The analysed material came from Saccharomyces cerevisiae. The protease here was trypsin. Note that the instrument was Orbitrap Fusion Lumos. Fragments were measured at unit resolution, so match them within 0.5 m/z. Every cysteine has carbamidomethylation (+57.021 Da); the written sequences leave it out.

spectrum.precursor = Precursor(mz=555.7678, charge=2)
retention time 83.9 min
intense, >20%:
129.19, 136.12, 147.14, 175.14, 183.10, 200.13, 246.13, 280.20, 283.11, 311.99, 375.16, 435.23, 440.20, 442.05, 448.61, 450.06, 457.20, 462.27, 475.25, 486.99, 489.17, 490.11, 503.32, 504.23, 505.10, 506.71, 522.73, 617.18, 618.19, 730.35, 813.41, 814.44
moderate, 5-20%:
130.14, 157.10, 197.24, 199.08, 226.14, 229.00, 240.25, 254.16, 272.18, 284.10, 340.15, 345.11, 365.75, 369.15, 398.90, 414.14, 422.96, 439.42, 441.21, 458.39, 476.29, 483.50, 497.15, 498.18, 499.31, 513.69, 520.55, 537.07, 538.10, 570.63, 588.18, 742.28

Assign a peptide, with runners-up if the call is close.
AQT[Phospho]LLEEAR
Estimated probability: 0.99
Next best: -

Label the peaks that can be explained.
{"y1": 175.14, "y2": 246.13, "y3": 375.16, "y4": 504.23, "y5": 617.18, "y6": 730.35, "y6^2": 365.75, "b2": 200.13, "y1-H2O": 157.10, "y7-H3PO4": 813.41, "b2-NH3": 183.10, "b3-H3PO4": 283.11, "parent-H3PO4^2": 506.71, "y5+i": 618.19, "y7-H3PO4+i": 814.44}

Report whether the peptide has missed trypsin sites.
No.

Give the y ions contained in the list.
y1, y2, y3, y4, y5 and y6.